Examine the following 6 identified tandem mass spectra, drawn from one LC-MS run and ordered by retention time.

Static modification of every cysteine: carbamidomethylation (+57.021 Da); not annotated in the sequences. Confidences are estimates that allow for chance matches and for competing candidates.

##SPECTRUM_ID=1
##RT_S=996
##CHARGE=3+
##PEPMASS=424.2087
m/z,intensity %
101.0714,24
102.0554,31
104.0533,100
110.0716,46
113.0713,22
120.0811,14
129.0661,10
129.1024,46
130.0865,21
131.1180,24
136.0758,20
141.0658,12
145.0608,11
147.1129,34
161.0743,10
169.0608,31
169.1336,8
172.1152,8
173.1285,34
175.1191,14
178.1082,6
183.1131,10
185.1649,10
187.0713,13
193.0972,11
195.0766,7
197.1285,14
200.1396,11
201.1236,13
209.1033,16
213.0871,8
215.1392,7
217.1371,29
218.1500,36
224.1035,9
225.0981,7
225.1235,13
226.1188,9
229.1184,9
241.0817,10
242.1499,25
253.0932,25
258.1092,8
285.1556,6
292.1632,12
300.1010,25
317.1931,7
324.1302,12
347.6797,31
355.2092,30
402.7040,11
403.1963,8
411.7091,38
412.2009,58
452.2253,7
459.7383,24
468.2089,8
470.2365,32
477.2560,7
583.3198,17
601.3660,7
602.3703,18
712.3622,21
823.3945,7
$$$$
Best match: EGMLQEIDHAK, 99%
Fragment annotation:
147.1129	y(1)
218.1500	y(2)
355.2092	y(3)
178.1082	y(3)(2+)
470.2365	y(4)
583.3198	y(5)
292.1632	y(5)(2+)
712.3622	y(6)
477.2560	y(8)(2+)
187.0713	b(2)
129.1024	y(1)-H2O
130.0865	y(1)-NH3
200.1396	y(2)-H2O
201.1236	y(2)-NH3
452.2253	y(4)-H2O
347.6797	y(6)-H2O(2+)
823.3945	y(7)-NH3
411.7091	y(7)-H2O(2+)
412.2009	y(7)-NH3(2+)
169.0608	b(2)-H2O
300.1010	b(3)-H2O
102.0554	a(1)
209.1033	int. HA
225.0981	int. DH-CO
229.1184	int. ID
242.1499	int. LQ
253.0932	int. DH
258.1092	int. QE
324.1302	int. DHA
101.0714	Q immonium
104.0533	M immonium
110.0716	H immonium

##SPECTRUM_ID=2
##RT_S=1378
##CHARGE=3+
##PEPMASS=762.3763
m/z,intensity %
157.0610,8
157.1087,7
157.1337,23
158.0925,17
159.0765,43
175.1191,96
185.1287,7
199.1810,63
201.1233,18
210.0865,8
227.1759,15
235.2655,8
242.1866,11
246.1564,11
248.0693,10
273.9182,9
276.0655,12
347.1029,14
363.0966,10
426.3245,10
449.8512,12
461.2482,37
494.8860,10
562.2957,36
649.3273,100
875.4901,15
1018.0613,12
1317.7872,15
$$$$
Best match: LKGDSAEYSCDALIISTGASAR, 90%
Fragment annotation:
175.1191	y(1)
246.1564	y(2)
461.2482	y(5)
562.2957	y(6)
649.3273	y(7)
875.4901	y(9)
242.1866	b(2)
157.1087	y(1)-H2O
158.0925	y(1)-NH3
157.1337	int. AL-CO
159.0765	int. SA
185.1287	int. AL
199.1810	int. LI-CO
201.1233	int. IS
227.1759	int. LI
248.0693	int. SC
276.0655	int. CD
347.1029	int. CDA
363.0966	int. SCD

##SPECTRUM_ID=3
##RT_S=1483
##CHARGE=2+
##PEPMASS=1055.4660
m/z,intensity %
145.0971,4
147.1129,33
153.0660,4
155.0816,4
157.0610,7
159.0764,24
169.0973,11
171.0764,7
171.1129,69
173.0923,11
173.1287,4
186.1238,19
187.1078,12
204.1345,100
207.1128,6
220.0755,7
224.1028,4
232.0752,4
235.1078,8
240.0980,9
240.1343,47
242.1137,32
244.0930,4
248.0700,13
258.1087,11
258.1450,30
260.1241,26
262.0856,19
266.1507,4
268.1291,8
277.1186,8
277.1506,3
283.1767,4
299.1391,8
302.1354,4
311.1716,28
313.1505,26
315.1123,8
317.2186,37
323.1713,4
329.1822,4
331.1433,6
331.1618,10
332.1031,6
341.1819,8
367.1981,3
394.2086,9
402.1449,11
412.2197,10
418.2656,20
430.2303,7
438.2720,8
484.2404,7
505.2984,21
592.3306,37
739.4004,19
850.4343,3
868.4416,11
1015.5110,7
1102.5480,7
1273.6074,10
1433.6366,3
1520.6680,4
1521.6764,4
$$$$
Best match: AVSATCSCGNSFEFSSTLGK, 99%
Fragment annotation:
147.1129	y(1)
204.1345	y(2)
317.2186	y(3)
418.2656	y(4)
505.2984	y(5)
592.3306	y(6)
739.4004	y(7)
868.4416	y(8)
1015.5110	y(9)
1102.5480	y(10)
1273.6074	y(12)
1433.6366	y(13)
1520.6680	y(14)
171.1129	b(2)
258.1450	b(3)
329.1822	b(4)
430.2303	b(5)
186.1238	y(2)-H2O
187.1078	y(2)-NH3
850.4343	y(8)-H2O
240.1343	b(3)-H2O
311.1716	b(4)-H2O
412.2197	b(5)-H2O
145.0971	int. AT-CO
155.0816	int. AT-H2O
159.0764	int. SA
173.0923	int. AT
207.1128	int. SF-CO
220.0755	int. CS-CO
235.1078	int. SF
242.1137	int. SAT-H2O
248.0700	int. CS
260.1241	int. SAT
262.0856	int. TC
277.1186	int. FE
332.1031	int. CGN
1521.6764	y(14) iso1

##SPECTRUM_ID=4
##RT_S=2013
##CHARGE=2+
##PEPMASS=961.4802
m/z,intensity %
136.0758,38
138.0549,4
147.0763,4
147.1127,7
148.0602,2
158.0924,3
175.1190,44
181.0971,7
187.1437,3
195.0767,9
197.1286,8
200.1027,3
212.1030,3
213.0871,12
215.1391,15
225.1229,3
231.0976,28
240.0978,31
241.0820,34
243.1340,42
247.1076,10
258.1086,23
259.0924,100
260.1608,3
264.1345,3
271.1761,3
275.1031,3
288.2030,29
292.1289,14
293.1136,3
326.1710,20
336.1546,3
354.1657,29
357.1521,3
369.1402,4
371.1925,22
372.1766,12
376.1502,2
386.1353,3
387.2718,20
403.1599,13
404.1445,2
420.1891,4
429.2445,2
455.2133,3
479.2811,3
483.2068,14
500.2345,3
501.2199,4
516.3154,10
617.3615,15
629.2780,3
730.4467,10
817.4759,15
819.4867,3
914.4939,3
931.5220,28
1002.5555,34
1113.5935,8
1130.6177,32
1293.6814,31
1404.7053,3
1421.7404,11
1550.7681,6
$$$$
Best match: EEIEQYQANSLTEVLR, 99%
Fragment annotation:
175.1190	y(1)
288.2030	y(2)
387.2718	y(3)
516.3154	y(4)
617.3615	y(5)
730.4467	y(6)
817.4759	y(7)
931.5220	y(8)
1002.5555	y(9)
1130.6177	y(10)
1293.6814	y(11)
1421.7404	y(12)
1550.7681	y(13)
259.0924	b(2)
372.1766	b(3)
501.2199	b(4)
629.2780	b(5)
158.0924	y(1)-NH3
271.1761	y(2)-NH3
914.4939	y(8)-NH3
1113.5935	y(10)-NH3
1404.7053	y(12)-NH3
241.0820	b(2)-H2O
354.1657	b(3)-H2O
483.2068	b(4)-H2O
231.0976	a(2)
187.1437	int. LT-CO
197.1286	int. LT-H2O
200.1027	int. QA
215.1391	int. LT
225.1229	int. EI-H2O
240.0978	int. EQ-H2O
243.1340	int. EI
258.1086	int. EQ
264.1345	int. QY-CO
292.1289	int. QY
371.1925	int. IEQ
420.1891	int. QYQ
500.2345	int. EIEQ
136.0758	Y immonium

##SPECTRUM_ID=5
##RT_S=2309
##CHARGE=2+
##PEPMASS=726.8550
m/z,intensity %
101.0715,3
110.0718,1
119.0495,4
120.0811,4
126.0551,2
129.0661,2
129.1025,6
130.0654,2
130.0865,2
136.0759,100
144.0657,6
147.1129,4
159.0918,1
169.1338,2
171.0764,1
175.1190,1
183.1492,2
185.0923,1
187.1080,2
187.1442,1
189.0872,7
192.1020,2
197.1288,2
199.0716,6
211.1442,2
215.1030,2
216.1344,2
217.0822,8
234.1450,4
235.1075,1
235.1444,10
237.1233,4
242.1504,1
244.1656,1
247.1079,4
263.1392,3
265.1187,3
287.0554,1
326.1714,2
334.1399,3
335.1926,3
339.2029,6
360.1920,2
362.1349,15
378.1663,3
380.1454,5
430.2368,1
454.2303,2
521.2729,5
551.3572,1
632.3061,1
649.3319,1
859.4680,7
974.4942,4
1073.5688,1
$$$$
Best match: DTYVDPLQWTSK, 99%
Fragment annotation:
147.1129	y(1)
234.1450	y(2)
335.1926	y(3)
521.2729	y(4)
649.3319	y(5)
859.4680	y(7)
430.2368	y(7)(2+)
974.4942	y(8)
1073.5688	y(9)
217.0822	b(2)
380.1454	b(3)
129.1025	y(1)-H2O
130.0865	y(1)-NH3
216.1344	y(2)-H2O
632.3061	y(5)-NH3
199.0716	b(2)-H2O
362.1349	b(3)-H2O
189.0872	a(2)
183.1492	int. PL-CO
187.1080	int. VD-CO
211.1442	int. PL
215.1030	int. VD
235.1444	int. YV-CO
237.1233	int. TY-CO
242.1504	int. LQ
247.1079	int. TY-H2O
263.1392	int. YV
265.1187	int. TY
326.1714	int. DPL
339.2029	int. PLQ
378.1663	int. YVD
454.2303	int. DPLQ
101.0715	Q immonium
136.0759	Y immonium
159.0918	W immonium

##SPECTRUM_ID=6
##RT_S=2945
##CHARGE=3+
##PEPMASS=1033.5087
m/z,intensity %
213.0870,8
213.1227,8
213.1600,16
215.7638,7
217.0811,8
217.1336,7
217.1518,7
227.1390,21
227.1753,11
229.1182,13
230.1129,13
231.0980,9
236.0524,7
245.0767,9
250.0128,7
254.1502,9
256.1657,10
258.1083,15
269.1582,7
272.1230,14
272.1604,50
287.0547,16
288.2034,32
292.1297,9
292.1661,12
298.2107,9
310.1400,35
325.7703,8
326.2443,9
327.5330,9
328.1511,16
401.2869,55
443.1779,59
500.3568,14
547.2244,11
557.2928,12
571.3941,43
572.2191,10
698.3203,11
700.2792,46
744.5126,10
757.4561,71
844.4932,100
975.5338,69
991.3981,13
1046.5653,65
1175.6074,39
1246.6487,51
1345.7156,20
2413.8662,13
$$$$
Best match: SALPTEDEQYQAYKEVAEAMSGEAVIIR, 90%
Fragment annotation:
288.2034	y(2)
401.2869	y(3)
500.3568	y(4)
571.3941	y(5)
757.4561	y(7)
844.4932	y(8)
975.5338	y(9)
1046.5653	y(10)
1175.6074	y(11)
1246.6487	y(12)
1345.7156	y(13)
272.1604	b(3)
254.1502	b(3)-H2O
213.0870	int. TE-H2O
213.1600	int. VI
217.0811	int. ED-CO
227.1753	int. II
229.1182	int. EV
230.1129	int. EQ-CO
231.0980	int. TE
245.0767	int. ED
258.1083	int. EQ
272.1230	int. AEA
292.1297	int. QY
292.1661	int. YK
310.1400	int. PTE-H2O
326.2443	int. VII
328.1511	int. PTE
443.1779	int. PTED
572.2191	int. PTEDE
700.2792	int. PTEDEQ

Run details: The sample is from Vibrio anguillarum. The digest was prepared with trypsin. The mass spectrometer used was Q Exactive, with HCD as the fragmentation method.